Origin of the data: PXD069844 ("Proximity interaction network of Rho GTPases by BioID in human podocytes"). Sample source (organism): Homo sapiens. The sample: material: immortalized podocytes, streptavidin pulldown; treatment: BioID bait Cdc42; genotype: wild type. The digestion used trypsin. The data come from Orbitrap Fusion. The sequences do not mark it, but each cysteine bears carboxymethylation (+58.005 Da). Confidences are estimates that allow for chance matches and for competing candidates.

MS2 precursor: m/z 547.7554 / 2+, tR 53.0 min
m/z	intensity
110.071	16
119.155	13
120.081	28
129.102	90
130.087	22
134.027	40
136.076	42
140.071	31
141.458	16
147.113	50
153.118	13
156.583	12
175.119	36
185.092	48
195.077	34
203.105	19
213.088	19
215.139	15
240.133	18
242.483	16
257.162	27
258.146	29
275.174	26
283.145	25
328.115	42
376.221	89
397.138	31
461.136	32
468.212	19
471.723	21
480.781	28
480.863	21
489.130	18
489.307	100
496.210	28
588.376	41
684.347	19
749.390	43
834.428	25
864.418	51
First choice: ETDCVLTQK 99%
Molecular formula: C44H75N11O19S; Calculated mass: 1093.4961 Da; Cleavages seen: 7 of 8; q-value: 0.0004; Source protein: Poly(A) polymerase alpha (PAPOLA, P51003); Residues: 33-41; Protein's organism: Homo sapiens; Neutral mass: 1093.496 Da; Stretches of unproven order: E1-T2
Peak identities:
147.113: y1
275.174: y2
376.221: y3
489.307: y4
588.376: y5
749.390: y6
864.418: y7
129.102: y1-18
130.087: y1-17
257.162: y2-18
258.146: y2-17
213.088: b2-18
328.115: b3-18
489.130: b4-18
203.105: a2
215.139: int LT